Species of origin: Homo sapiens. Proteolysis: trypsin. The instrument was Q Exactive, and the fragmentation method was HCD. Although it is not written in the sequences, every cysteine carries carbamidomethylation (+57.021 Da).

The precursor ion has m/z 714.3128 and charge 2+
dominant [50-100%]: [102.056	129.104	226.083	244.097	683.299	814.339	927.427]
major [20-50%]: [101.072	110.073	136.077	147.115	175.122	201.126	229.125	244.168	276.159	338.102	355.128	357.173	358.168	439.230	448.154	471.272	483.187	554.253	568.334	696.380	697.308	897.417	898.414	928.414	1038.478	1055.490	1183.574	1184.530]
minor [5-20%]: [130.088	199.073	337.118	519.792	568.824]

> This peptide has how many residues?
11 residues.

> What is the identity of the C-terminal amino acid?
Lysine (K).

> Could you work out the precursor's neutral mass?
Evaluating 2 × (m/z − 1.00728) gives 1426.611 Da.

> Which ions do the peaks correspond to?
101.07  Q immonium
102.06  a1+
129.10  y1-H2O+
130.09  y1-NH3+
136.08  Y immonium
147.12  y1+
226.08  b2-H2O+
244.10  b2+
276.16  y2+
355.13  b3-H2O+
439.23  y3+
483.19  b4-H2O+
554.25  y4+
683.30  y5+
814.34  y6+
927.43  y7+
1055.49  y8+
1184.53  y9+

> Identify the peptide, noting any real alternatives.
ENEQLMEDYEK [almost certain, 99%]

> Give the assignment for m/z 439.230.
The identity of the m/z 439.230 peak is y3+: the last 3 residues (YEK), charge 1+.

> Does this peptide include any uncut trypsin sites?
There are none.

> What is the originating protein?
Alpha-actinin-1 (ACTN1, P12814), residues 271 to 281.